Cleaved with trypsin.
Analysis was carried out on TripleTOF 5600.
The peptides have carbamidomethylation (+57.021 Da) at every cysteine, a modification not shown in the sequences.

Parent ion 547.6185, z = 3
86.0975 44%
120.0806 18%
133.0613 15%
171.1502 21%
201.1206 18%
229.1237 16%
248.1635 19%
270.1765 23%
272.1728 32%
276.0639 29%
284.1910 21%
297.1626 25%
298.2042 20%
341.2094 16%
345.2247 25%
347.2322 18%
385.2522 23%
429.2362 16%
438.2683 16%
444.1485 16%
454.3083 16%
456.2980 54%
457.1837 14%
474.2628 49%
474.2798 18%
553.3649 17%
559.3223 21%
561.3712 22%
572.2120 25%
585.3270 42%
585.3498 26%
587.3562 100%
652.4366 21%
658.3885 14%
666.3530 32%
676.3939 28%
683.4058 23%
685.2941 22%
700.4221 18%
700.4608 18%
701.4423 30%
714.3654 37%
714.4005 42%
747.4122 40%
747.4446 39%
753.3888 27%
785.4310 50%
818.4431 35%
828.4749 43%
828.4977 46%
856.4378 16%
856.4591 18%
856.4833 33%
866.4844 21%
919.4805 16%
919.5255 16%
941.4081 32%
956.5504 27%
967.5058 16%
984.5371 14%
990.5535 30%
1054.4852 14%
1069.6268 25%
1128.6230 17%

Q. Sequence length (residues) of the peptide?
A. A total of 14 residues.

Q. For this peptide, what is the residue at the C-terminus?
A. R (arginine).

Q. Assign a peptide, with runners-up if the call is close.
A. DCPAQLQQLLELGR (very strong)

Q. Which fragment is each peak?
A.
- immonium L/I, 86.0975
- y4-NH3²⁺, 229.1237
- b2, 276.0639
- y3, 345.2247
- b4, 444.1485
- int. CPAQ, 457.1837
- y4, 474.2628
- b5, 572.2120
- y5, 587.3562
- int. PAQLQQ, 666.3530
- y12²⁺, 683.4058
- b6, 685.2941
- y6, 700.4221
- y7, 828.4977
- b8, 941.4081
- y8, 956.5504
- b9, 1054.4852
- y9, 1069.6268

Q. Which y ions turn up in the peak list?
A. y3, y4, y5, y6, y7, y8, y9 and y12.

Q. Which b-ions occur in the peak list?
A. b2, b4, b5, b6, b8 and b9.

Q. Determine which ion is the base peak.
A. Peak at m/z 587.3562, assigned y5: the last 5 residues (LELGR), charge 1+.